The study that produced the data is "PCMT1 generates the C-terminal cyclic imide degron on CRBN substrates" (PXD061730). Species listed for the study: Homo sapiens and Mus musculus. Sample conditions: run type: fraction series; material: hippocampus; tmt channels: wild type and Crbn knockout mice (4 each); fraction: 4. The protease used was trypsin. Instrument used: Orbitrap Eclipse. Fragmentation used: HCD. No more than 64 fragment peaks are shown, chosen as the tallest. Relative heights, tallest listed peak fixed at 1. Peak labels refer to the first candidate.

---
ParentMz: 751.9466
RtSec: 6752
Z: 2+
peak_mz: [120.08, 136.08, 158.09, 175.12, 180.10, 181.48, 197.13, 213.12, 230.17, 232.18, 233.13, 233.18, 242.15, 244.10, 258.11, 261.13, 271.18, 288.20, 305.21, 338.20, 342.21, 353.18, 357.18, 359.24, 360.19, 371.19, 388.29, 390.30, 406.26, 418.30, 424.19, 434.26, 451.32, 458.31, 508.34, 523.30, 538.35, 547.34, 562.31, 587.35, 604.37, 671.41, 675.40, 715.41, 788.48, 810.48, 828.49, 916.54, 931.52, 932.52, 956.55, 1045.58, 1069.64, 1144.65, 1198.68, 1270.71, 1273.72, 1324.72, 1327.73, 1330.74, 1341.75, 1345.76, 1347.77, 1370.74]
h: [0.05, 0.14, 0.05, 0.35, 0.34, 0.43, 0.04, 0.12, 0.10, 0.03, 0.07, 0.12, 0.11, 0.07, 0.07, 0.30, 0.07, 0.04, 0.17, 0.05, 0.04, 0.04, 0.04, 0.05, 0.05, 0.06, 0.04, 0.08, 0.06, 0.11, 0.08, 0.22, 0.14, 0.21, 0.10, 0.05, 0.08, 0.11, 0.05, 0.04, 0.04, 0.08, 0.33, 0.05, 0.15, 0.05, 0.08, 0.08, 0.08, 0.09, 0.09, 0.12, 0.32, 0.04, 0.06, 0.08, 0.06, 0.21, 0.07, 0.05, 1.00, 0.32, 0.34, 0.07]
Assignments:
m/z 158.09: y1-NH3
m/z 175.12: y1
m/z 271.18: y2-NH3
m/z 288.20: y2
m/z 305.21: intact tag
m/z 342.21: y3-NH3
m/z 353.18: int. LQE-H2O
m/z 357.18: int. QEV
m/z 359.24: y3
m/z 371.19: int. LQE
m/z 406.26: a1
m/z 434.26: b1
m/z 458.31: y4
m/z 547.34: b2
m/z 587.35: y5
m/z 675.40: b3
m/z 715.41: y6
m/z 788.48: b4
m/z 810.48: y7-H2O
m/z 828.49: y7
m/z 916.54: b5
m/z 956.55: y8
m/z 1045.58: b6
m/z 1069.64: y9
m/z 1144.65: b7
What it could be: {"[TMTpro]-ELQLQEVALR": "99%"}
Modified residues: a TMTpro tag on the N-terminus
Elemental formula: C60[13C]7H116N16[15N]2O20
Calculated mass: 1501.8789 Da
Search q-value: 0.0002
Measured neutral mass: 1501.879 Da